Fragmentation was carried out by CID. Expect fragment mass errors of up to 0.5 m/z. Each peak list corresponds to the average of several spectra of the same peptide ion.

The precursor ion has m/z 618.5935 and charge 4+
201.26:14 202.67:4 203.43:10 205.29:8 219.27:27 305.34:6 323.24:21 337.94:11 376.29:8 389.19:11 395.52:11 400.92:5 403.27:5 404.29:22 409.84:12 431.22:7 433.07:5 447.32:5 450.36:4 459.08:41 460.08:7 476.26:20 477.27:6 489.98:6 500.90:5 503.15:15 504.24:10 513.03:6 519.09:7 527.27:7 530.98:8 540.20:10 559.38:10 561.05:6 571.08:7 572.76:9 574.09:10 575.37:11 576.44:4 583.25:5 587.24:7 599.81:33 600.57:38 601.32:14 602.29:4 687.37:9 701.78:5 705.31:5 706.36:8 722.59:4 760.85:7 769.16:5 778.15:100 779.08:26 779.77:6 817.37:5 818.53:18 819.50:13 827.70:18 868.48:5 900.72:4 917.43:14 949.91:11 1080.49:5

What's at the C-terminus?
Arginine, R.

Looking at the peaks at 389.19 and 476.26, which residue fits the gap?
gap=87.07; residue=serine (S); residue mass=87.03

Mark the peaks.
389.19 = y3, 476.26 = y4, 575.37 = y5, 572.76 = y9^2+, 778.15 = y13^2+, 827.70 = y14^2+, 404.29 = b1, 705.31 = b4, 409.84 = b5^2+, 917.43 = b6, 599.81 = b9^2+, 687.37 = b4-H2O, 376.29 = a1, 818.53 = b5 or y14-H2O^2+, 477.27 = y4 iso1, 576.44 = y5 iso1

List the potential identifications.
[iTRAQ8plex]-VVDSLVPLAEMFQYVSTLR
Chance of being right: 99%

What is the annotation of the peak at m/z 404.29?
At m/z 404.29 the ion is b1, which denotes the first residue (V), charge 1+.

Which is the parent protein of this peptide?
Elongation factor G, chloroplastic (CPEFG, Q9SI75), residues 729 to 747.